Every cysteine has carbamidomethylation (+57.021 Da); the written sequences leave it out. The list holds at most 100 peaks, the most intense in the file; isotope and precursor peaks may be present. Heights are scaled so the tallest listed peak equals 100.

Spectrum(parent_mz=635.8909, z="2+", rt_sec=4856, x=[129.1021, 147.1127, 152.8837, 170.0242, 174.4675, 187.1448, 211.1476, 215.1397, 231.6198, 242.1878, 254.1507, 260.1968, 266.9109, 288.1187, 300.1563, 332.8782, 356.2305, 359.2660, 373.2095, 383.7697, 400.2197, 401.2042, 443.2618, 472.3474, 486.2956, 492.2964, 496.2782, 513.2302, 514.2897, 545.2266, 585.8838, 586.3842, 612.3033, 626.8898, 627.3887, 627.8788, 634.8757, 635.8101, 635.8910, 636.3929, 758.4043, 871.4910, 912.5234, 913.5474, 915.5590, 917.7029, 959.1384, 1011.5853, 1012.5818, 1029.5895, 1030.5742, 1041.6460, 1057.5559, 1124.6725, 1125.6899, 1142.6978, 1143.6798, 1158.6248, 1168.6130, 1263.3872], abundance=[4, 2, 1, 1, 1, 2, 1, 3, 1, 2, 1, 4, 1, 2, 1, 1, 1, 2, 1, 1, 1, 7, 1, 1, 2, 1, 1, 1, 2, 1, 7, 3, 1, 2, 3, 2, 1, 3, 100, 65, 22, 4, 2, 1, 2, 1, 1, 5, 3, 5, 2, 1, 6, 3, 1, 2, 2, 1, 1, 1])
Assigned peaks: y1-H2O 129.10 | y1 147.11 | b2 242.19 | y2 260.20 | b3 356.23 | y3 359.27 | b6(2+) 400.22 | y4 472.35 | precursor-H2O(2+) 626.89 | precursor-NH3(2+) 627.39 | precursor(2+) 635.89 | precursor(2+) M+1 636.39 | b7 912.52 | y7 915.56 | b8 1011.59 | b8 M+1 1012.58 | y8 1029.59 | b9 1124.67 | y9 1142.70
Best match: KLNTNK[Succinyl]LVIK
Assignment confidence: 0.99
Also possible: none
Chemical formula: C57H103N15O17 | Calculated monoisotopic mass: 1269.7656 Da | Cleavages seen: 7 of 9 | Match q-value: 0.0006 | Protein: Succinate--CoA ligase [ADP-forming] subunit beta, mitochondrial (LSC2, P53312) | Protein positions: 67-76 | Species: Saccharomyces cerevisiae | Residues whose order the peaks leave open: T4-K6

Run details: The biological material was derived from Saccharomyces cerevisiae. Sample details: material: mitochondria (mitoplasts); genotype: wild type; extract: anti-succinyllysine enrichment. Proteolytic enzyme: trypsin. Which instrument and fragmentation? LTQ Orbitrap Elite and HCD.